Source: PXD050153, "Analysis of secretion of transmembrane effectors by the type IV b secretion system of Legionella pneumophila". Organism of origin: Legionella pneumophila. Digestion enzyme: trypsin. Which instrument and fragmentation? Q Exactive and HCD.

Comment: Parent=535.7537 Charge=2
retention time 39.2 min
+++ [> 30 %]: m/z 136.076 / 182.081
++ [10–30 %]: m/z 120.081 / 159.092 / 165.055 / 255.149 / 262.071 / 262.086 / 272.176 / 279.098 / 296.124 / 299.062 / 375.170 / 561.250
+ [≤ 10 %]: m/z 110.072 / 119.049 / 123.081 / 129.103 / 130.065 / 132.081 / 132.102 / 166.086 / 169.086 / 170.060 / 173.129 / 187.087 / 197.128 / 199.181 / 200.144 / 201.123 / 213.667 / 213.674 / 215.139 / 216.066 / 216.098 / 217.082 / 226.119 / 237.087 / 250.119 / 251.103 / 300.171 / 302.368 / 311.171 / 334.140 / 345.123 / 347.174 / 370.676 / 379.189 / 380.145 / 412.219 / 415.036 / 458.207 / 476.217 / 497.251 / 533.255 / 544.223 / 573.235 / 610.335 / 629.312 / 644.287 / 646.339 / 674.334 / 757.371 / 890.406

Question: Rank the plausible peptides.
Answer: WLGGM[Oxidation]LTNY
P(correct): 99%

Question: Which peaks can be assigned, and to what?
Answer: 136.076 is imm. Y | 159.092 is imm. W | 182.081 is y1+ | 197.128 is internal LT-H2O | 215.139 is internal LT | 216.098 is internal TN | 262.086 is internal GGM[Oxidation] | 272.176 is a2+ | 279.098 is y2-NH3+ | 296.124 is y2+ | 300.171 is b2+ | 375.170 is internal LGGM[Oxidation] | 380.145 is y3-NH3+ | 476.217 is internal M[Oxidation]LTN | 497.251 is b5-CH4SO+ | 533.255 is a5+ | 561.250 is b5+ | 610.335 is b6-CH4SO+ | 646.339 is a6+ | 674.334 is b6+ | 757.371 is b7-H2O+